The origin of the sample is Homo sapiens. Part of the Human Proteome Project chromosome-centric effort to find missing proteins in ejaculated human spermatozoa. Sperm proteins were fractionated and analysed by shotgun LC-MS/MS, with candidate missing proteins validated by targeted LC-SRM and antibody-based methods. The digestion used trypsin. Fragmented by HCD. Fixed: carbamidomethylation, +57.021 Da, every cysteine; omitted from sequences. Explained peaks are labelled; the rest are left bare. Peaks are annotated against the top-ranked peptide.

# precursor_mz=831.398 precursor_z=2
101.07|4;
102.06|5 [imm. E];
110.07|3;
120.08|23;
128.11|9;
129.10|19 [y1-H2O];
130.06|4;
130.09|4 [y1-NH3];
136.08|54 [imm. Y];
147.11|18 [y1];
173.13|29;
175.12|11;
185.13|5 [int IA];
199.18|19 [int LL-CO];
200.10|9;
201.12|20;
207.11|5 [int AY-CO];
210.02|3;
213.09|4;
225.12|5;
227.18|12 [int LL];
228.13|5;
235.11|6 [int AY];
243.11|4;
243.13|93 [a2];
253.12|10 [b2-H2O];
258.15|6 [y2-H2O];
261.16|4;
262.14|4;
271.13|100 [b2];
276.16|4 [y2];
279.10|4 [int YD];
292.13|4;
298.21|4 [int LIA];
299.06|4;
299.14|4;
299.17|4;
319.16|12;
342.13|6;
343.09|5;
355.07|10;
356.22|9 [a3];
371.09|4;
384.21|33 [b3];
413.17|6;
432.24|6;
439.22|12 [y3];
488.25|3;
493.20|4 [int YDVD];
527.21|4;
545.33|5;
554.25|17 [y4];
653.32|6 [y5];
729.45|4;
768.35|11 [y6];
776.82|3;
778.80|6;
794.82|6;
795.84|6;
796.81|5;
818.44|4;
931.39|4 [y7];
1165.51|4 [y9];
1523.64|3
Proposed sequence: (ac)-DLLIAYYDVDYEK
Assignment confidence: confident
PTMs: acetylation on the N-terminus
Molecular formula: C78H112N14O26
Theoretical neutral mass: 1660.7872 Da
Explained intensity: 65%
Bonds covered: 10 of 12
Protein: Protein disulfide-isomerase A3 (PDIA3, P30101)
Protein positions: 259-271
Measured neutral mass: 1660.781 Da
Order not fixed by the main ion series: D1-L2, A5-Y6